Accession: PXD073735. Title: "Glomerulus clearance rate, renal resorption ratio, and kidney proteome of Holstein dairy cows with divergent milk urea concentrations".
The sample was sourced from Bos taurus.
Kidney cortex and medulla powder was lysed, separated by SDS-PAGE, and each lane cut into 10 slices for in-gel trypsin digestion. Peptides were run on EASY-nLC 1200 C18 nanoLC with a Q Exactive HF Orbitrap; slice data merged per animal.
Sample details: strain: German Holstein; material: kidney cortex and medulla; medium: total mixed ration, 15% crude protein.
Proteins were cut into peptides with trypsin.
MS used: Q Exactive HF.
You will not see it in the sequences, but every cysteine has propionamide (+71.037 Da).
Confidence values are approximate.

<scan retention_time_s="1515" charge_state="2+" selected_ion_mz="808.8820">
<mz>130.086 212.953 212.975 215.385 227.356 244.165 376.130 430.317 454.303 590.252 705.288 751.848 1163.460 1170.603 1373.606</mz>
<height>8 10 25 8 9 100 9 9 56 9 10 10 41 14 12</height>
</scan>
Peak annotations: y1-NH3+ 130.09, y2+ 244.17, b3+ 376.13, y4+ 454.30, y14++ 751.85, b11+ 1163.46, y11+ 1170.60, b13+ 1373.61
Top hit: NSCAADDKATDPLPK
Match confidence: high
PTMs: only the fixed ones
Elemental formula: C66H109N19O26S
Calculated mass: 1615.7512 Da
Intensity explained: 76%
Backbone bonds with an ion: 5 of 14
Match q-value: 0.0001
Taxon: Bos taurus
Neutral mass: 1615.749 Da
Order taken from the database: S2-C3, A5-D11, P12-L13, P14-K15